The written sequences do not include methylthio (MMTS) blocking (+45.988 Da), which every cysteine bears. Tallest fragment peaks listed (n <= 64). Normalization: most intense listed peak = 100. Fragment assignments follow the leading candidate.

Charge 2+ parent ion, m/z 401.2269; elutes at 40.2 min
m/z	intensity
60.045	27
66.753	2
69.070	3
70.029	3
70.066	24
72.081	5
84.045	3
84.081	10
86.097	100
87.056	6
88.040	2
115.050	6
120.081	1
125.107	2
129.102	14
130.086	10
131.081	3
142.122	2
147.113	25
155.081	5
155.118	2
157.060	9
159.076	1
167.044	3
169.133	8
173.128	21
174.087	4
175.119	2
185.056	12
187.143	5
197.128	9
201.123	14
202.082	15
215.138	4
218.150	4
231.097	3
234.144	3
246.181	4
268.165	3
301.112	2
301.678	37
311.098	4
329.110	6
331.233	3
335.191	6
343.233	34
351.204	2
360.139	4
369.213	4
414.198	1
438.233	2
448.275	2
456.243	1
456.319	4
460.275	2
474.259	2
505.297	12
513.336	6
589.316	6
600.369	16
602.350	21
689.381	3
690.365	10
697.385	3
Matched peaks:
- imm L/I, 86.097
- y3, 343.233
- a1, 60.045
- y1, 147.113
- imm P, 70.066
- y6, 600.369
- b2, 202.082
- y1-H2O, 129.102
- b2-NH3, 185.056
- imm K-NH3, 84.081
- y1-NH3, 130.086
- int PV, 197.128
- int PV-CO, 169.133
- y5, 513.336
- imm N, 87.056
- b4-NH3, 329.110
- imm V, 72.081
- y2, 246.181
- a2, 174.087
- y4, 456.319
- int GLP, 268.165
- y7-NH3, 697.385
Candidate sequences:
1. SNSGLPVK (confidence 99%)
Mods: none
Formula: C34H60N10O12
Theoretical neutral mass: 800.4392 Da
Mass error: +0.0 ppm
Bonds covered: 6 of 7
Taxon: Saccharomyces cerevisiae
Precursor neutral mass: 800.439 Da
Residues whose order the peaks leave open: S1-N2

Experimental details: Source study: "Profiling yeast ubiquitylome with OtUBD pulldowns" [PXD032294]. Taxon: Saccharomyces cerevisiae. Recorded for this sample: material: whole cell lysate, affinity pulldown eluate; medium: YPD; time: mid-exponential phase. The proteins underwent trypsin digestion. Acquisition instrument: Q Exactive.